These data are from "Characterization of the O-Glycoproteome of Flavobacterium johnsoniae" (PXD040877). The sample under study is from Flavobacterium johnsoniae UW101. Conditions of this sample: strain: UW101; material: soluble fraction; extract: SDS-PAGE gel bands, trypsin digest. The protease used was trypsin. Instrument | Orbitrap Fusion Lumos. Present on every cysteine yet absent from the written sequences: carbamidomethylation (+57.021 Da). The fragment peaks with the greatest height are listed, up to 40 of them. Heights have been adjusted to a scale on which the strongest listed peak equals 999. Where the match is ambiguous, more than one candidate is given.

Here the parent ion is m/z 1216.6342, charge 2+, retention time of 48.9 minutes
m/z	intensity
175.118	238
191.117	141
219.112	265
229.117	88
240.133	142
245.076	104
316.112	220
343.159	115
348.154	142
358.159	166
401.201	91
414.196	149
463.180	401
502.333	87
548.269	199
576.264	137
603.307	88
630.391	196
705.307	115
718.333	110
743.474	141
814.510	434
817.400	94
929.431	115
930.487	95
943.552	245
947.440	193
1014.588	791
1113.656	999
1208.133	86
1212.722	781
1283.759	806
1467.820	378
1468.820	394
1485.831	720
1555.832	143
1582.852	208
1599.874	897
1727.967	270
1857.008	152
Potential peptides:
#1 FAEDLEKNW(ox)AVVAEAIQTILR (good)
Modifications: oxidation on W9
Error: -8.6 ppm
Intensity explained: 91%
Bond coverage: 17 of 20
Organism: Flavobacterium johnsoniae
Peak labels:
y1	175.118
y4	502.333
y5	630.391
y6	743.474
y7	814.510
y8	943.552
y9	1014.588
y10	1113.656
y11	1212.722
y12	1283.759
y13	1485.831
y14	1599.874
y15	1727.967
y16	1857.008
b2	219.112
b3	348.154
b4	463.180
b5	576.264
b6	705.307
b8	947.440
y13-H2O	1467.820
y13-NH3	1468.820
y14-NH3	1582.852
b8-H2O	929.431
a2	191.117
a5	548.269
parent-NH3^2	1208.133
internal DL	229.117
internal ED	245.076
internal AED	316.112
internal EDL	358.159